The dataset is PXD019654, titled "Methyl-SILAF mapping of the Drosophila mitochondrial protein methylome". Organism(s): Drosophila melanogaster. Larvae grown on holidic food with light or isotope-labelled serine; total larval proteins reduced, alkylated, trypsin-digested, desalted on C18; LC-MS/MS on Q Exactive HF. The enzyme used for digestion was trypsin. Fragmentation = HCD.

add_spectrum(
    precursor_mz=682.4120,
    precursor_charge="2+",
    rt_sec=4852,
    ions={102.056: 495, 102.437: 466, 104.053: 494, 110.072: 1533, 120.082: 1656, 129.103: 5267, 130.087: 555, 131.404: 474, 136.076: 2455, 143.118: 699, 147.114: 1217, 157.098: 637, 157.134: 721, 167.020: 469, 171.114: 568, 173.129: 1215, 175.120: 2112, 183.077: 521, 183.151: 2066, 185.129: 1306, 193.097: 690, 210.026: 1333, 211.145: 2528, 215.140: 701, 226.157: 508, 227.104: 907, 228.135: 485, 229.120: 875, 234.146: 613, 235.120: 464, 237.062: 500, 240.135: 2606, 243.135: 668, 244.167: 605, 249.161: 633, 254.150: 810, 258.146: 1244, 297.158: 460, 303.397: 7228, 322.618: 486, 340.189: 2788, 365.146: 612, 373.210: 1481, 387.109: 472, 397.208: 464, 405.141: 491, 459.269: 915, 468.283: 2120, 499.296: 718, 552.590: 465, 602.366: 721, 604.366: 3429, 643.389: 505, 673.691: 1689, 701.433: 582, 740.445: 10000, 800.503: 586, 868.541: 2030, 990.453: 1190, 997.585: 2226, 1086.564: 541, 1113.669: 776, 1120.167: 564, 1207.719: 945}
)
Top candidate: GVPIEKPALGINR - 99%
PTMs: none
Theoretical neutral mass: 1362.7983 Da
Precursor mass error: +8.1 ppm
Intensity explained: 41%
Species: Drosophila melanogaster
Measured neutral mass: 1362.809 Da
Specificity: one end was not made by the enzyme
Order not fixed by the main ion series: G1-V2, A8-L9, G10-N12
Fragment annotation:
740.445	y7
129.103	a2
604.366	y11^2
340.189	PIE internal
997.585	y9
468.283	PIEK internal
175.120	y1
868.541	y8
1207.719	y11
459.269	y4
254.150	b3
499.296	y9^2
157.098	b2
226.157	a3
643.389	y6
102.056	Imm-E